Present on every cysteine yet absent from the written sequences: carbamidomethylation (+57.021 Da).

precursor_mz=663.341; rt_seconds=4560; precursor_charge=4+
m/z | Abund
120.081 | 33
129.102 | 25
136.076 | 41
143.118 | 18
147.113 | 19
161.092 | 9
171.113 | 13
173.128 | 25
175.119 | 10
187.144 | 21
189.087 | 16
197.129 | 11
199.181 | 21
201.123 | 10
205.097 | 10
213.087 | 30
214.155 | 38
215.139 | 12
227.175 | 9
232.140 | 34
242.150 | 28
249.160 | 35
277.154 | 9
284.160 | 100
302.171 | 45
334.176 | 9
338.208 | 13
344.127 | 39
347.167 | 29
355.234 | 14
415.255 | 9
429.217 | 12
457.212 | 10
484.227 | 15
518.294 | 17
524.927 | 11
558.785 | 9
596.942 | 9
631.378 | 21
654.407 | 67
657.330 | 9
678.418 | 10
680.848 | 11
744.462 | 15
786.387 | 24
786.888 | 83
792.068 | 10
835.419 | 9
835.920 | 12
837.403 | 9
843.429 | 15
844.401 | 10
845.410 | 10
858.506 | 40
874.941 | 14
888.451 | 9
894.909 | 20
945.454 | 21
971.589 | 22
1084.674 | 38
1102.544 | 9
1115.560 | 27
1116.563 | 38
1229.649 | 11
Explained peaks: 147.113 -> y1, 837.403 -> y7, 1102.544 -> y19 2+, 792.068 -> y21 3+, 277.154 -> b2, 334.176 -> b3, 518.294 -> b5, 835.419 -> b22 3+, 129.102 -> y1-H2O, 201.123 -> y2-NH3, 249.160 -> a2, 120.081 -> F immonium, 136.076 -> Y immonium
Possible identities:
- IYGIAFADKESLKDYVTM[Oxidation]IEEAK (0.90)
Modifications: oxidation on M18
Elemental formula: C120H188N26O39S
Calculated monoisotopic mass: 2649.3248 Da
Share of listed intensity explained: 17%
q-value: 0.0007
Protein: Threonine--tRNA ligase (thrS, A0AA86AK85)
Residues: 186-208
Protein's organism: Sulfurospirillum multivorans
Neutral mass: 2649.335 Da
Order taken from the database: I1-Y2, F6-V16, T17-A22

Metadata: Species in the dataset: Sulfurospirillum multivorans and Sulfurospirillum cavolei NBRC 109482. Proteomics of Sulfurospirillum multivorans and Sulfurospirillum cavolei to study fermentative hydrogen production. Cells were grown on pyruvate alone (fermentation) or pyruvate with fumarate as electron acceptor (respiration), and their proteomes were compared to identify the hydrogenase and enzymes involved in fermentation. The protein sample was treated with trypsin for digestion. MS instrument: Orbitrap Fusion | fragmentation: HCD.